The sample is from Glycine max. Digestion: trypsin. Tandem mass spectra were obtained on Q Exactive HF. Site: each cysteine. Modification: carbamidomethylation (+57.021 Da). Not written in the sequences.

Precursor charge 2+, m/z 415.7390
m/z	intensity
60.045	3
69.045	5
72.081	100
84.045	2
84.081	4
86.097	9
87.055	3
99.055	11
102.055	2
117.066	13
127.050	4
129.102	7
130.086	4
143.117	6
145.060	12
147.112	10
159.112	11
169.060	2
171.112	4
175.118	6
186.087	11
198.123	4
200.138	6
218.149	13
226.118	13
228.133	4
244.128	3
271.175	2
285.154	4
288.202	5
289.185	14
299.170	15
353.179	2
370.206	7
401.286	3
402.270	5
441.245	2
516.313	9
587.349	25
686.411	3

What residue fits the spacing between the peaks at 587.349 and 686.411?
Peak-to-peak difference 99.062; matches valine (V), residue mass 99.068.

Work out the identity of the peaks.
y1+	147.112
y2+	218.149
y3+	289.185
y4+	402.270
y5+	516.313
y6+	587.349
y7+	686.411
b2+	145.060
b3+	244.128
y1-H2O+	129.102
y1-NH3+	130.086
y2-H2O+	200.138
y3-H2O+	271.175
b2-H2O+	127.050
b3-H2O+	226.118
a2+	117.066
internal-VA-CO	143.117
internal-VA	171.112
internal-AN	186.087
internal-NI	228.133
internal-VAN	285.154
internal-ANI	299.170
internal-ANIA	370.206
imm(S)	60.045
imm(V)	72.081
imm(K-NH3)	84.081
imm(L/I)	86.097
imm(N)	87.055

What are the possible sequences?
GSVANIAAK - very strong, 99%